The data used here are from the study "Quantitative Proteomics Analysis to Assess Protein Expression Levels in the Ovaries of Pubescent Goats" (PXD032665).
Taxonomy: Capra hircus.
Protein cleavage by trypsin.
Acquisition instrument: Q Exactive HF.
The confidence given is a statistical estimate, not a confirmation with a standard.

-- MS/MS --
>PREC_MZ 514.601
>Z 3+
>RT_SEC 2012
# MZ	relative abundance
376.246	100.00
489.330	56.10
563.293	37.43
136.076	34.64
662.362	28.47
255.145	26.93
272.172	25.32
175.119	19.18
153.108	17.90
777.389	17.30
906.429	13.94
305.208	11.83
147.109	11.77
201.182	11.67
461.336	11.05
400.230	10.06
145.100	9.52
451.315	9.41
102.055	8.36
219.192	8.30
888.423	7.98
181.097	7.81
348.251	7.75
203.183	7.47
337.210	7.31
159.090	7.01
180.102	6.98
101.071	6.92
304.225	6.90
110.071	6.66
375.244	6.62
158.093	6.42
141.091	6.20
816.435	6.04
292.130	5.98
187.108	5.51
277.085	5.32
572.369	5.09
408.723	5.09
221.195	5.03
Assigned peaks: y1 175.12; y2 272.17; y3 400.23; y4 563.29; y5 662.36; y6 777.39; y7 906.43; b1 376.25; b2 489.33; y1-NH3 158.09; y2-NH3 255.15; y7-H2O 888.42; b3-CH4SO 572.37; b5-CH4SO 816.44; a1 348.25; a2 461.34; int M(+15.99)E 277.09; int YQ 292.13; Imm-Q 101.07; Imm-E 102.06; Imm-Y 136.08
Best candidate: (+304.21)-ALM(+15.99)EDVYQPR
Estimated confidence: 99%
Modified residues: an iTRAQ 8-plex tag on the N-terminus and oxidation on M3; Calculated monoisotopic mass: 1540.7862 Da; Explained intensity: 73%; Cleavages seen: 9 of 9; Precursor neutral mass: 1540.781 Da; Stretches of unproven order: none